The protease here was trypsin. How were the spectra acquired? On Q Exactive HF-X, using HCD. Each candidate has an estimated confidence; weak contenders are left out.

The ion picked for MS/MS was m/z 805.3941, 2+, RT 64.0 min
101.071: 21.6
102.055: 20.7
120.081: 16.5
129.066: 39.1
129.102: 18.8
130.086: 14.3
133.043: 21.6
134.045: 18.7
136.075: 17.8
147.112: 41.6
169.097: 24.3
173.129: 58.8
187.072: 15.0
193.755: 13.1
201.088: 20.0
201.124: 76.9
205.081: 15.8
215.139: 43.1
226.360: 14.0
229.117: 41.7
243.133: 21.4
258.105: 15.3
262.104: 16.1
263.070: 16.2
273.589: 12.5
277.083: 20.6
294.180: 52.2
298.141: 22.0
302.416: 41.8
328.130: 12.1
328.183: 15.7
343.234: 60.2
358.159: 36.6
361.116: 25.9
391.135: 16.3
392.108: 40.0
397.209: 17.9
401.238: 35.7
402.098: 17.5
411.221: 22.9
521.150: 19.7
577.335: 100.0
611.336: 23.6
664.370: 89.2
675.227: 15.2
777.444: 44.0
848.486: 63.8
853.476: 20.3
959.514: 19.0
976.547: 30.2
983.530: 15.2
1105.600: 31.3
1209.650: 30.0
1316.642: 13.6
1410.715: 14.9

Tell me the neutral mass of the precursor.
Computed: 1608.774 Da. Method: (m/z − 1.00728) × 2.

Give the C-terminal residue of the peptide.
Lysine [K].

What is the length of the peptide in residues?
Residue count: 14.

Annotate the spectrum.
- 147.11: y1
- 294.18: y2
- 577.34: y5
- 664.37: y6
- 777.44: y7
- 848.49: y8
- 976.55: y9
- 1105.60: y10
- 243.13: b2
- 358.16: b3
- 129.10: y1-H2O
- 130.09: y1-NH3
- 959.51: y9-NH3
- 215.14: a2
- 521.15: int(EDM(ox)E)
- 101.07: Imm-Q
- 102.06: Imm-E
- 120.08: Imm-F

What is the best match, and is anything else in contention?
  LEDM(ox)EQALSPSVFK [0.99]

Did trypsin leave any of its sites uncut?
No missed sites.

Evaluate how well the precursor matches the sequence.
The m/z should be 805.3925 in theory, so the error is +1.9 ppm.

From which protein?
Plasma protease C1 inhibitor (SERPING1, P05155), residues 367 to 380.